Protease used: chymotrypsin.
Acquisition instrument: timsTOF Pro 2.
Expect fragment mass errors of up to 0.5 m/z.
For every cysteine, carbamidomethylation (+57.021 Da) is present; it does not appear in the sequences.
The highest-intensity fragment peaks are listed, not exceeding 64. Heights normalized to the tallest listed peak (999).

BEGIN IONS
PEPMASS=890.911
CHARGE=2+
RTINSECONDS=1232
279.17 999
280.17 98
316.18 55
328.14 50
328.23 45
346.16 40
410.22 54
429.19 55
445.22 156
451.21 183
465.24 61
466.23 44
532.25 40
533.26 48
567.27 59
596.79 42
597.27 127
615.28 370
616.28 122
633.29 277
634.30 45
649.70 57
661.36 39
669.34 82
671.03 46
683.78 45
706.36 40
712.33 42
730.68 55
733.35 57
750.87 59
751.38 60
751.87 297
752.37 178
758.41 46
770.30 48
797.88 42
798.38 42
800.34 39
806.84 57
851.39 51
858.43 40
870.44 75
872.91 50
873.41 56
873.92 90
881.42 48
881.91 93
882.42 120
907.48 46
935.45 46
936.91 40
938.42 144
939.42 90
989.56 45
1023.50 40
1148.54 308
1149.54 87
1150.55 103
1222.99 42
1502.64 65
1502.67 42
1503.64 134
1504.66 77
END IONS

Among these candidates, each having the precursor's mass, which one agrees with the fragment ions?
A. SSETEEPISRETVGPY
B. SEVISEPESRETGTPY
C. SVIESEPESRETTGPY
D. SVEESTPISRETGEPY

Select D (SVEESTPISRETGEPY).

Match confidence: 0.99
Marked peaks:
279.17  y2
615.28  b6-H2O
1148.54  y10
751.87  b14++
633.29  b6
445.22  b4
938.42  y8
616.28  b6-H2O iso1
881.91  p-H2O++
939.42  y8 iso1
1149.54  y10 iso1
1502.64  b14
465.24  y4
733.35  y13++
316.18  b3
851.39  y7
634.30  b6 iso1
712.33  b7-H2O
797.88  y14++
532.25  b5